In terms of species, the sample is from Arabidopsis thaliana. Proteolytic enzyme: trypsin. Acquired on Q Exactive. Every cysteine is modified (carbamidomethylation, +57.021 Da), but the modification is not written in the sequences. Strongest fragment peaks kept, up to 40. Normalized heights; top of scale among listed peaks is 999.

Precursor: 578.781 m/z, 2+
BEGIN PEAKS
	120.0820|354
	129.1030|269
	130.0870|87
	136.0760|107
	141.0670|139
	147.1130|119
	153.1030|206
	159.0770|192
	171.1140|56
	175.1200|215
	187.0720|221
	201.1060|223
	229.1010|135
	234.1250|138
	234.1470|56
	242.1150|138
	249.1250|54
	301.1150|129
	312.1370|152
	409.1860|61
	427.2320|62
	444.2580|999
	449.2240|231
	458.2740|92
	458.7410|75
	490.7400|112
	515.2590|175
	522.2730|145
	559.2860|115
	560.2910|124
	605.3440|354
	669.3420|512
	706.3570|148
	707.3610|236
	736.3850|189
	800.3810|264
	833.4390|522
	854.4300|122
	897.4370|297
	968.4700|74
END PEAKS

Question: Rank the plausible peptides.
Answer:
  ASTPMFLM(+15.99)SR, probability 0.99

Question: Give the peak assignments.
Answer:
mz,ion
833.4390,y7-CH4SO
669.3420,y5
120.0820,Imm-F
605.3440,y5-CH4SO
897.4370,y7
800.3810,y6
449.2240,y7++
175.1200,y1
159.0770,b2
736.3850,y6-CH4SO
522.2730,y4
141.0670,b2-H2O
242.1150,b3-H2O
490.7400,y8-H2O++
458.2740,y4-CH4SO
409.1860,y3

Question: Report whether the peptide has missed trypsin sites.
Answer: No site was missed.

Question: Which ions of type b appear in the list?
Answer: b2.